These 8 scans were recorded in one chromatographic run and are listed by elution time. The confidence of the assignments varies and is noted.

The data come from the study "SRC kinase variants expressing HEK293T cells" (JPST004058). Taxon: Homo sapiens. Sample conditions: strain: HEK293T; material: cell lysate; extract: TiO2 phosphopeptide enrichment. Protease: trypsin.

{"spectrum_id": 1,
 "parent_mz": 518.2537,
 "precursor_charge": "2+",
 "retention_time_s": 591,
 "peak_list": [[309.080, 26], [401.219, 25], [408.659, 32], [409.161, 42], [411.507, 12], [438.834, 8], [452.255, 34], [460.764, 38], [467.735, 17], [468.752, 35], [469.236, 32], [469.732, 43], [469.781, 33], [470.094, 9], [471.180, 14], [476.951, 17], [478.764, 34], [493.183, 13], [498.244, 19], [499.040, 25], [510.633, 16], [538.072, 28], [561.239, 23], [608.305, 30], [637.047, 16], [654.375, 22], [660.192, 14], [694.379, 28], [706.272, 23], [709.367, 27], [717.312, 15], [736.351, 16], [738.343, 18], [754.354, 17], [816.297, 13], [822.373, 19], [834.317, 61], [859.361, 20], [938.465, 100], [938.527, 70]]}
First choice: no confident match

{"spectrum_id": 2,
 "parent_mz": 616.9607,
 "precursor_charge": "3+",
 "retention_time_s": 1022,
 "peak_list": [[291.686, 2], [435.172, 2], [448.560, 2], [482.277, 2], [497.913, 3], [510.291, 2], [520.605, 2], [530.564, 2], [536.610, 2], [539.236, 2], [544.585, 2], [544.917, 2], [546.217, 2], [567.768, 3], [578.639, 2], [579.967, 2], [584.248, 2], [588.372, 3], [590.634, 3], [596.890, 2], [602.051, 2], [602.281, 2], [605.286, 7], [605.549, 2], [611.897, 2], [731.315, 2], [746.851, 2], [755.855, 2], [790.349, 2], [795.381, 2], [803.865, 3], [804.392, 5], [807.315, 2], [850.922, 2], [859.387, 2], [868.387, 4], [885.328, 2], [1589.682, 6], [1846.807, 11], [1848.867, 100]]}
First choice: IEDEY[Phospho]RTHHTVQLK (very likely)
Formula: C77H122N23O28P; Monoisotopic mass: 1847.8567 Da; Bond coverage: 7 of 13
Identified fragments: 482.277 y8 2+, 497.913 y11 3+, 588.372 y5, 731.315 b11 2+, 803.865 y12 2+, 859.387 y13-H2O 2+, 868.387 y13 2+, 1589.682 b12, 1848.867 p

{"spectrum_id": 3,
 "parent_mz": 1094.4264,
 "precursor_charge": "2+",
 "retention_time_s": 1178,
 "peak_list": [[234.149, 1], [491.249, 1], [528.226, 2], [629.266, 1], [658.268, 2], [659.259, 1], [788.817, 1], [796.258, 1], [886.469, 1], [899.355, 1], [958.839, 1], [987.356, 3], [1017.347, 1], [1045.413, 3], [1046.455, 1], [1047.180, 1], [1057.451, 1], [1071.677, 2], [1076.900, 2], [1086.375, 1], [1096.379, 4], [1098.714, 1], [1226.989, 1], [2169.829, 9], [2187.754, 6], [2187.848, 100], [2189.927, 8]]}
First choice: not identified

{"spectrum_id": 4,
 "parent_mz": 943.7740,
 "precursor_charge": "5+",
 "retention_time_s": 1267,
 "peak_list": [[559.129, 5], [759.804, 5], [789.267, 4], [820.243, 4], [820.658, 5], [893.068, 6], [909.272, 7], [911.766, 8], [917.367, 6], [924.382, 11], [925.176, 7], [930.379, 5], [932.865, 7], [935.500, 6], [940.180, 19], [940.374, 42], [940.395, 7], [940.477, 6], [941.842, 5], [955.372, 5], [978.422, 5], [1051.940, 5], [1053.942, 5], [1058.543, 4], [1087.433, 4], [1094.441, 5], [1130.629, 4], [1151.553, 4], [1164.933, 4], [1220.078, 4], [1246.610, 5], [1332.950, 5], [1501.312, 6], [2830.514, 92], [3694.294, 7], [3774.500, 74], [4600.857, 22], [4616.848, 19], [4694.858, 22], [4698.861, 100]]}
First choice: unknown

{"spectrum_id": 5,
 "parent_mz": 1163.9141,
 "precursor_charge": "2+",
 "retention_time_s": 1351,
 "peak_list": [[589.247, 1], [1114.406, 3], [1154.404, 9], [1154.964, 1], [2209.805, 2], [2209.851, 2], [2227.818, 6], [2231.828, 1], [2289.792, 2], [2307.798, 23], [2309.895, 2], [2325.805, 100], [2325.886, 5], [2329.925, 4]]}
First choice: unassigned

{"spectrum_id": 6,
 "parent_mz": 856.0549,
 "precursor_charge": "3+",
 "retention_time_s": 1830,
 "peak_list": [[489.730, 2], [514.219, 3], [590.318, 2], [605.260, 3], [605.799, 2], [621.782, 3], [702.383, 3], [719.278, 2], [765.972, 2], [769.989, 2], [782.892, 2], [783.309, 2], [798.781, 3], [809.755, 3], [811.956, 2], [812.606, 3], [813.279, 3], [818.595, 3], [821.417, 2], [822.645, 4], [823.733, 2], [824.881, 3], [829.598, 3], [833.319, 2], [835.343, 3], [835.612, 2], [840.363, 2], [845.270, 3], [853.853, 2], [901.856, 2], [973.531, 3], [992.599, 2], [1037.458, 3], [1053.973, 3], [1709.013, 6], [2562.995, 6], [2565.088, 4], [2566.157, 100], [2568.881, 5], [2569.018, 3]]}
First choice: no peptide assigned

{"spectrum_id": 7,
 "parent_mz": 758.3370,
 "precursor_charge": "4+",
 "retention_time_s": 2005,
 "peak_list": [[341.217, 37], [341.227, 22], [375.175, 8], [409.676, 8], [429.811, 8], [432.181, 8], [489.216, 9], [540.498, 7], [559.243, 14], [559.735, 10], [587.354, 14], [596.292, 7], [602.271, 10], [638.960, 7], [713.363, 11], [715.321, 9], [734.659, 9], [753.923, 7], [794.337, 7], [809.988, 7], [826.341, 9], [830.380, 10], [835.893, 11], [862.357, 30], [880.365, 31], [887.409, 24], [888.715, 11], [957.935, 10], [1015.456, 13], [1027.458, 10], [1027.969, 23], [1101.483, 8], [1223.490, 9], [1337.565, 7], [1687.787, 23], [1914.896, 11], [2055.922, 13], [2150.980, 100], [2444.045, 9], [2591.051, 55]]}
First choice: EKENGFSSPPQIKDEPEDDGY[Phospho]FVPPK selected as M+1 (very likely)
Formula: C132H194N31O49P; Monoisotopic mass: 3028.3379 Da; Bond coverage: 7 of 25
Identified fragments: 341.217 y3, 559.243 y9 2+, 587.354 y5, 713.363 b13-NH3 2+, 830.380 y6, 862.357 b8-NH3, 887.409 y7, 1027.458 y17 2+, 1027.969 y17 2+ isotope, 2150.980 y18

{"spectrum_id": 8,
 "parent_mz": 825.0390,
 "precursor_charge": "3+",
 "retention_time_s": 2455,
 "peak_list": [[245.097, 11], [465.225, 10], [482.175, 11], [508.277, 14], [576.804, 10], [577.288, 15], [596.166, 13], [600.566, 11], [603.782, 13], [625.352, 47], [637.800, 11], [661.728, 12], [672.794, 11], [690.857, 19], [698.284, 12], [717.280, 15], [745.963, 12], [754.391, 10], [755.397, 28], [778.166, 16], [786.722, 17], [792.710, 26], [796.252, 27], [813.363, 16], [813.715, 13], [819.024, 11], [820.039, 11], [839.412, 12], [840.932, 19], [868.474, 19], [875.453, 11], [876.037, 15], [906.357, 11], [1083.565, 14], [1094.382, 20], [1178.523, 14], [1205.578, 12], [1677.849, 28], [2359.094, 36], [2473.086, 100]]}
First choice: unknown